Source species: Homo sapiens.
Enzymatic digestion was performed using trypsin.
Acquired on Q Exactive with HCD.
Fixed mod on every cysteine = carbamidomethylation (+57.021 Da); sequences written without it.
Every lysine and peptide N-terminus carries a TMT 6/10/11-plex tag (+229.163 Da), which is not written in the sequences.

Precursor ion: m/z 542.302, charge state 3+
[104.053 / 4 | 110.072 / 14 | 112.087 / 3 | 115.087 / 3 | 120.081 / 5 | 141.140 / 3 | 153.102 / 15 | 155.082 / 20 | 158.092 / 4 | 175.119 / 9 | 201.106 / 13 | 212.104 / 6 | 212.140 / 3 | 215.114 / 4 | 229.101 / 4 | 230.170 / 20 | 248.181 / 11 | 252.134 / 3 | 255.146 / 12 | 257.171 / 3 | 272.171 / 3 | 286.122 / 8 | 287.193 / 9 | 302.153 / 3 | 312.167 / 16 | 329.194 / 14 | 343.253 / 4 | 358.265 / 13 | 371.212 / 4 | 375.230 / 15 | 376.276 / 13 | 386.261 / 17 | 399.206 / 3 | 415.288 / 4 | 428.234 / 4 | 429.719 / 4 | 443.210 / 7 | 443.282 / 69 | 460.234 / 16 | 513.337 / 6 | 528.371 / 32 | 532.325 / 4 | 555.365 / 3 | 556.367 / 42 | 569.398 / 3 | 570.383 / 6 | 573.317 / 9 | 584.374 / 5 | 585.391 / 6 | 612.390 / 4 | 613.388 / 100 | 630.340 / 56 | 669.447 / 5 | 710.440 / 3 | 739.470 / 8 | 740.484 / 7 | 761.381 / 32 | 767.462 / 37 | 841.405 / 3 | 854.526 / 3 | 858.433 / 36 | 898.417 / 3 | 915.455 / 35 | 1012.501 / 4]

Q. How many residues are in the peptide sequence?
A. Number of residues: 15.

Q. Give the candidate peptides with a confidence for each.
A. GVGLGPGPMGLMGPR (confident)

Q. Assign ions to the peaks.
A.
ion	m/z
immonium M	104.053
immonium R-NH3	112.087
internal GP	155.082
y1-NH3	158.092
y1	175.119
internal PM-CO	201.106
internal GPG	212.104
internal PM	229.101
intact tag	230.170
internal PGP	252.134
y2-NH3	255.146
y2	272.171
internal GPM	286.122
b1	287.193
internal MGL	302.153
y3-NH3	312.167
y3	329.194
a2	358.265
b2	386.261
internal PMGL	399.206
a3	415.288
y8++	429.719
y4-NH3	443.210
b3	443.282
y4	460.234
a4	528.371
b4	556.367
y5	573.317
a5	585.391
b5	613.388
y6	630.340
b6	710.440
a7	739.470
y7	761.381
b7	767.462
y8-NH3	841.405
y8	858.433
y9	915.455
y10	1012.501